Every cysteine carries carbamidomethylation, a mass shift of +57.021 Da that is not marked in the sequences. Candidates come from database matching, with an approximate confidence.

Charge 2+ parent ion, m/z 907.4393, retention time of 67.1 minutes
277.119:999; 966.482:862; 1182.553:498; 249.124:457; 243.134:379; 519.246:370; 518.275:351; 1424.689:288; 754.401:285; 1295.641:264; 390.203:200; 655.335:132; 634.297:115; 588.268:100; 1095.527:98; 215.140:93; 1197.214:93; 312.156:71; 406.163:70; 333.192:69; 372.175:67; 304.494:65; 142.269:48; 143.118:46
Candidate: FEIELSEPDVHGQWK - high, 99%
PTMs: none
Monoisotopic mass: 1812.8683 Da
Explained intensity: 93%
Bond coverage: 10 of 14
Precursor neutral mass: 1812.864 Da
Residues the ladder does not order: F1-E2, P8-D9, G12-Q13, W14-K15
Identified fragments: {"b2": 277.119, "y8": 966.482, "y10": 1182.553, "a2": 249.124, "int EI": 243.134, "b4": 519.246, "y4": 518.275, "y12": 1424.689, "y6": 754.401, "y11": 1295.641, "b3": 390.203, "y5": 655.335, "int PDVHGQ": 634.297, "y9": 1095.527, "int EI-CO": 215.140, "int PDV": 312.156, "y2": 333.192, "int EIE": 372.175}

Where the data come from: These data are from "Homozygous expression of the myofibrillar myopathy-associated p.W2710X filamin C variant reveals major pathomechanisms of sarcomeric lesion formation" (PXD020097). Sample from Mus musculus. The sample: material: soleus muscle fiber sarcoplasm, laser-microdissected; extract: tryptic digest. The peptides result from digestion with trypsin. Instrument | Q Exactive.